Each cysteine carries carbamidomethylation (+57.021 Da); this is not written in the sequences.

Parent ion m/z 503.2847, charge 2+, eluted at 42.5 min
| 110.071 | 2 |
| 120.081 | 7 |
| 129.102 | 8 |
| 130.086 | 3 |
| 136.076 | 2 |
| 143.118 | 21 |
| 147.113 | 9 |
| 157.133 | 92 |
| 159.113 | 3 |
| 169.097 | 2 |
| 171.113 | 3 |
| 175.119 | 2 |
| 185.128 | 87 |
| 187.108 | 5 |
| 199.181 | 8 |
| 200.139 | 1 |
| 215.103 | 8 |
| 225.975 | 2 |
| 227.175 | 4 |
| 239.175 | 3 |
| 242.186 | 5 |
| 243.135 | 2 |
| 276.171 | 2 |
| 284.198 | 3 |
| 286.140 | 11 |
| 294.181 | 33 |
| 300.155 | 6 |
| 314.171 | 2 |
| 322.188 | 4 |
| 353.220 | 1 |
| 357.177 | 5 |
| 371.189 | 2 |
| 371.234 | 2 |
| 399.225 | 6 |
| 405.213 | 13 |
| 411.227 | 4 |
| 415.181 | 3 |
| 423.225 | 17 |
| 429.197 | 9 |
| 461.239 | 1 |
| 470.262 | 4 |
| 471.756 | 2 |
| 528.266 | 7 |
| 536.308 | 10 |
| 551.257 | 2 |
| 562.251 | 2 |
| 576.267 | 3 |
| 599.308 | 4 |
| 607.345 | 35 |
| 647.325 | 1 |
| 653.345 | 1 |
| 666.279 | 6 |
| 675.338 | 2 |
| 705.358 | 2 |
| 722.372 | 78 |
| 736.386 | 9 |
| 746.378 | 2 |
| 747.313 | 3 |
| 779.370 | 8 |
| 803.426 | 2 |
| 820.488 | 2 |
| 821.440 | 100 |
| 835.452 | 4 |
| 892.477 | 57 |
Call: LAVDAIEFK
Match confidence: near certain
Error: +0.6 ppm; Intensity explained: 86%; Backbone bonds with an ion: 8 of 8; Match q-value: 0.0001
Peak identities: 147.113 [y1]; 294.181 [y2]; 423.225 [y3]; 536.308 [y4]; 607.345 [y5]; 722.372 [y6]; 821.440 [y7]; 411.227 [y7++]; 892.477 [y8]; 185.128 [b2]; 284.198 [b3]; 399.225 [b4]; 470.262 [b5]; 129.102 [y1-H2O]; 130.086 [y1-NH3]; 276.171 [y2-H2O]; 405.213 [y3-H2O]; 803.426 [y7-H2O]; 157.133 [a2]; 143.118 [AV-CO internal]; 171.113 [AV internal]; 187.108 [VD-CO internal]; 215.103 [VD internal]; 243.135 [IE internal]; 286.140 [AVD internal]; 300.155 [DAI internal]; 314.171 [AIE internal]; 357.177 [AVDA internal]; 429.197 [DAIE internal]; 461.239 [AIEF internal]; 120.081 [immonium F]

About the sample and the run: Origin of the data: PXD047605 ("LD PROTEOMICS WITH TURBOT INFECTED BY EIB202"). Sample origin: Scophthalmus maximus. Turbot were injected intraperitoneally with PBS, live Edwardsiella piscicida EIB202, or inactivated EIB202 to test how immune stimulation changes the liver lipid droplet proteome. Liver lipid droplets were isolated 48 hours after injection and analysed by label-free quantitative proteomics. Sample details: material: liver lipid droplets; time: 48 hours post-injection; treatment: PBS injection (control). Protein cleavage by trypsin. For these measurements the instrument was Q Exactive HF and fragmentation was done by HCD.